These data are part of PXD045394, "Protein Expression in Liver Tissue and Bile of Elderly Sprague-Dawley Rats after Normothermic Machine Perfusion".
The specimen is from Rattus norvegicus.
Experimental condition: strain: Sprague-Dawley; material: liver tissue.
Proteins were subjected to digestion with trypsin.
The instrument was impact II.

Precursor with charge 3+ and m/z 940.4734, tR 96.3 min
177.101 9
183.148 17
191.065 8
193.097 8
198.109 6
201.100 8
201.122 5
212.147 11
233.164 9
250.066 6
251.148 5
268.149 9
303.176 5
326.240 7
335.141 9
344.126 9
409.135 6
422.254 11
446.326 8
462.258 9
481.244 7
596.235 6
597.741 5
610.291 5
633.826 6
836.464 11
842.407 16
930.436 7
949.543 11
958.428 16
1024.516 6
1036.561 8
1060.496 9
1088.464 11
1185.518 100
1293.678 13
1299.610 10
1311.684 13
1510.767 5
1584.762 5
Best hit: VILHPEFLSSTSPLLPMDYEEFVR (90%)
Formula: C131H199N29O38S
Calculated mass: 2818.4252 Da
Error: -9.5 ppm
Protein's organism: Rattus norvegicus
Observed mass: 2818.398 Da
Order not shown by the fragments: V1-L3, H4-F7, S9-S12, P13-L15, M17-R24
Fragment annotation:
- 1088.464: y8
- 1185.518: y9
- 326.240: b3
- 836.464: b7
- 949.543: b8
- 1311.684: b12
- 1293.678: b12-H2O
- 201.122: internal LS
- 251.148: internal LH
- 344.126: internal PMD